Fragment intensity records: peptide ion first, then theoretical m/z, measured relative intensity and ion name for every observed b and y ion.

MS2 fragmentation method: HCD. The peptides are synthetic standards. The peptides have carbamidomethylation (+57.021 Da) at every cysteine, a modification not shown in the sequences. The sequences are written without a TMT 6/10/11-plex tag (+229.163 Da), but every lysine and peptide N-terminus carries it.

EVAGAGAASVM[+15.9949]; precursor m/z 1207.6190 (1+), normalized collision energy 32
mz:166.053 ab:60 <y1>
mz:265.122 ab:40 <y2>
mz:352.154 ab:30 <y3>
mz:359.213 ab:430 <b1>
mz:423.191 ab:30 <y4>
mz:458.281 ab:580 <b2>
mz:529.318 ab:600 <b3>
mz:551.249 ab:10 <y6>
mz:586.340 ab:500 <b4>
mz:657.377 ab:670 <b5>
mz:679.308 ab:20 <y8>
mz:714.398 ab:650 <b6>
mz:750.345 ab:20 <y9>
mz:785.435 ab:1000 <b7>
mz:856.473 ab:850 <b8>
mz:943.505 ab:730 <b9>
mz:1042.573 ab:270 <b10>

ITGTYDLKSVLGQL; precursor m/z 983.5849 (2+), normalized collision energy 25
mz:260.160 ab:20 <y2>
mz:317.182 ab:20 <y3>
mz:343.254 ab:360 <b1>
mz:430.266 ab:40 <y4>
mz:444.302 ab:130 <b2>
mz:501.323 ab:50 <b3>
mz:529.334 ab:10 <y5>
mz:602.371 ab:80 <b4>
mz:616.366 ab:20 <y6>
mz:675.905 ab:180 <b8++>
mz:719.421 ab:110 <b9++>
mz:765.434 ab:60 <b5>
mz:768.956 ab:580 <b10++>
mz:812.461 ab:40 <y13++>
mz:825.498 ab:1000 <b11++>
mz:854.008 ab:290 <b12++>
mz:880.461 ab:430 <b6>
mz:918.038 ab:930 <b13++>
mz:973.624 ab:60 <y7>
mz:993.545 ab:50 <b7>
mz:1086.708 ab:270 <y8>
mz:1201.735 ab:40 <y9>
mz:1350.803 ab:20 <b8>
mz:1364.799 ab:20 <y10>
mz:1522.868 ab:30 <y12>
mz:1623.916 ab:60 <y13>

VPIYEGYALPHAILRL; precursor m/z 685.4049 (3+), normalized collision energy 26
mz:329.239 ab:100 <b1>
mz:410.264 ab:700 <y7++>
mz:502.324 ab:60 <y9++>
mz:539.375 ab:90 <b3>
mz:612.367 ab:110 <y11++>
mz:735.403 ab:60 <b11++>
mz:819.520 ab:1000 <y7>
mz:827.464 ab:60 <b13++>
mz:831.481 ab:100 <b5>
mz:863.488 ab:80 <y15++>
mz:888.503 ab:350 <b6>
mz:932.604 ab:70 <y8>
mz:1003.641 ab:80 <y9>
mz:1051.566 ab:70 <b7>
mz:1122.603 ab:200 <b8>
mz:1235.687 ab:190 <b9>